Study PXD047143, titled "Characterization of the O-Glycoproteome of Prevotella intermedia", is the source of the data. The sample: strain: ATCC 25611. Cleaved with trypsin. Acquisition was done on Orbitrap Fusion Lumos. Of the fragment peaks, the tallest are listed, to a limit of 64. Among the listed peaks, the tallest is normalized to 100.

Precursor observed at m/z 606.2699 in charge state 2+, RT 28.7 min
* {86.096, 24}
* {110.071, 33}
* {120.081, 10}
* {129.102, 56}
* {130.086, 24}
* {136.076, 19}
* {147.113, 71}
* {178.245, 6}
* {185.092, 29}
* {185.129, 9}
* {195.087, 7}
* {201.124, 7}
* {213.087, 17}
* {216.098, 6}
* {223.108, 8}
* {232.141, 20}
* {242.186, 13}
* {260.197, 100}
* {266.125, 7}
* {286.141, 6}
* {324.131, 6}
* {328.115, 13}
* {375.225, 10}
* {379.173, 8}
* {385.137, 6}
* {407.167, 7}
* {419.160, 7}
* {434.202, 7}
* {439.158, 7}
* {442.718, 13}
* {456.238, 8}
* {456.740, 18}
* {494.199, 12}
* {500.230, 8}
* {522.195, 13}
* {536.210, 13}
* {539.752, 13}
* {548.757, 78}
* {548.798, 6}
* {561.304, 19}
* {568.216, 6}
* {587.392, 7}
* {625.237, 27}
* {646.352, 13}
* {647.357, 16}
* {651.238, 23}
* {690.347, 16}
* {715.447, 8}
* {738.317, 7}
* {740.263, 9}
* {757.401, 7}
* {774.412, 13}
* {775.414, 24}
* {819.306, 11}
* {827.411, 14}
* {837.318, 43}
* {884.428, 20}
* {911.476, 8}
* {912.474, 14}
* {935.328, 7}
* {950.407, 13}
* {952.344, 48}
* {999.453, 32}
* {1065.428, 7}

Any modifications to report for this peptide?
Modifications to report: none.

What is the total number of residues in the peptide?
Length: 10 residues.

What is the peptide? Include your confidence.
DPDGHEWDLK (near certain)

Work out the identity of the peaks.
147.113 is y1; 260.197 is y2; 375.225 is y3; 561.304 is y4; 690.347 is y5; 827.411 is y6; 884.428 is y7; 442.718 is y7²⁺; 999.453 is y8; 500.230 is y8²⁺; 548.757 is y9²⁺; 213.087 is b2; 328.115 is b3; 385.137 is b4; 522.195 is b5; 651.238 is b6; 837.318 is b7; 419.160 is b7²⁺; 952.344 is b8; 1065.428 is b9; 129.102 is y1-H2O; 130.086 is y1-NH3; 242.186 is y2-H2O; 434.202 is y7-NH3²⁺; 539.752 is y9-H2O²⁺; 819.306 is b7-H2O; 185.092 is a2; 494.199 is a5; 195.087 is internal GH; 324.131 is internal GHE; 407.167 is internal PDGH; 439.158 is internal DGHE; 536.210 is internal PDGHE; 568.216 is internal HEWD; 86.096 is immonium L/I; 110.071 is immonium H

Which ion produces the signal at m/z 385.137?
The peak at m/z 385.137 comes from b4, that is, the first 4 residues (DPDG), charge 1+.

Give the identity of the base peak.
m/z 260.197 represents y2, namely the last 2 residues (LK), charge 1+.